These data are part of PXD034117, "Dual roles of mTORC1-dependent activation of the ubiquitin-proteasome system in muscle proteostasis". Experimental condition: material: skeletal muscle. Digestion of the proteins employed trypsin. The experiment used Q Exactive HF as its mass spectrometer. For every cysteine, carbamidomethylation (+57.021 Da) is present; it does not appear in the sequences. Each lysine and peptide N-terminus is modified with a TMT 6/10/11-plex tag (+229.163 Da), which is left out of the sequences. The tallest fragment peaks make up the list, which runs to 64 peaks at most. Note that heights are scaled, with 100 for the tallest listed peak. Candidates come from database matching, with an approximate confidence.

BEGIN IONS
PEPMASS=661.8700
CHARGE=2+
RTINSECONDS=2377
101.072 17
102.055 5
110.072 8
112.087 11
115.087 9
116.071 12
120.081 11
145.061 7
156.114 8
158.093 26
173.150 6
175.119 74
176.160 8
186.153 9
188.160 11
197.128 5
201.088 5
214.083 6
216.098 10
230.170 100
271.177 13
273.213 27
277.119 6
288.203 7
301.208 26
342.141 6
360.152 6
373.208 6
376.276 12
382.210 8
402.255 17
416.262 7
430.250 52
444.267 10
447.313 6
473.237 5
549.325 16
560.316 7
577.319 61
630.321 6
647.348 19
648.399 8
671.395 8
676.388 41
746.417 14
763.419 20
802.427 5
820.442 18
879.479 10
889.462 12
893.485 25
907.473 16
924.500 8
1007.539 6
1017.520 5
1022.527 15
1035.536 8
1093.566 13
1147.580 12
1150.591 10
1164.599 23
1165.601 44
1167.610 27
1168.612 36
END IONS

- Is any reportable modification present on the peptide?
  No, nothing to report.

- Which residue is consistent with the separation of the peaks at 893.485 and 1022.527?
  The two peaks differ by 129.042; this matches glutamate (E), residue mass 129.043.

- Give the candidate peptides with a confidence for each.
  - AEFVSGSQLR: 99%

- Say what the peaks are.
  175.119 (y1 +R), 288.203 (y2 +L), 416.262 (y3 +Q), 560.316 (y5 +GS), 647.348 (y6 +S), 746.417 (y7 +V), 893.485 (y8 +F), 1022.527 (y9 +E), 301.208 (b1 +A), 430.250 (b2 +E), 577.319 (b3 +F), 676.388 (b4 +V), 763.419 (b5 +S), 820.442 (b6 +G), 907.473 (b7 +S), 1035.536 (b8 +Q), 158.093 (y1-NH3), 271.177 (y2-NH3), 630.321 (y6-NH3), 802.427 (b6-H2O), 889.462 (b7-H2O), 1017.520 (b8-H2O), 273.213 (a1), 402.255 (a2), 549.325 (a3), 879.479 (a7), 1007.539 (a8), 145.061 (int. SG), 216.098 (int. SQ), 277.119 (int. EF), 360.152 (int. SGSQ), 101.072 (immonium Q), 102.055 (immonium E), 112.087 (immonium R-NH3), 120.081 (immonium F), 230.170 (cleaved tag)

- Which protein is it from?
  ATP synthase peripheral stalk subunit d, mitochondrial (Atp5pd, Q9DCX2), residues 102 to 111.

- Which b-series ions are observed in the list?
  b1, b2, b3, b4, b5, b6, b7 and b8.